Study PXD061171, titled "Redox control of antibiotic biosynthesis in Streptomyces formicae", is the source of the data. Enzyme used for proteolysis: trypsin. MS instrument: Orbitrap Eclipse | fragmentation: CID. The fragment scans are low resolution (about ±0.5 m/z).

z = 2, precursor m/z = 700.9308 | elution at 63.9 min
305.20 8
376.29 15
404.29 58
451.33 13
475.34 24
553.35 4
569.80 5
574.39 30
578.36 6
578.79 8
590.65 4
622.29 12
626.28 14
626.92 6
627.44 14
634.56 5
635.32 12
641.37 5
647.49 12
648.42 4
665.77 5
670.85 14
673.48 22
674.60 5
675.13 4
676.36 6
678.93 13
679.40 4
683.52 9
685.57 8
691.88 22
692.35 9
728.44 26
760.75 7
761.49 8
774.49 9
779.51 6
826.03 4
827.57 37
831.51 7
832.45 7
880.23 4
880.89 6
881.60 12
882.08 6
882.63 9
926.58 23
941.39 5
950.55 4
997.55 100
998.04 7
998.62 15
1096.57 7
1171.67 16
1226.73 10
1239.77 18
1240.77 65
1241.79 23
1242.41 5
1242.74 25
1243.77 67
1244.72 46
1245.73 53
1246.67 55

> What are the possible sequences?
(+304.21)-VAVVTGPNLAR
Posterior probability: 99%
Other candidates: none

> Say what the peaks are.
728.44 y_7 | 827.57 y_8 | 926.58 y_9 | 997.55 y_10 | 404.29 b_1 | 475.34 b_2 | 574.39 b_3 | 673.48 b_4 | 774.49 b_5 | 831.51 b_6 | 1226.73 b_10 | 553.35 y_5-NH3 | 376.29 a_1 | 691.88 precursor-H2O²⁺ | 674.60 b_4 iso1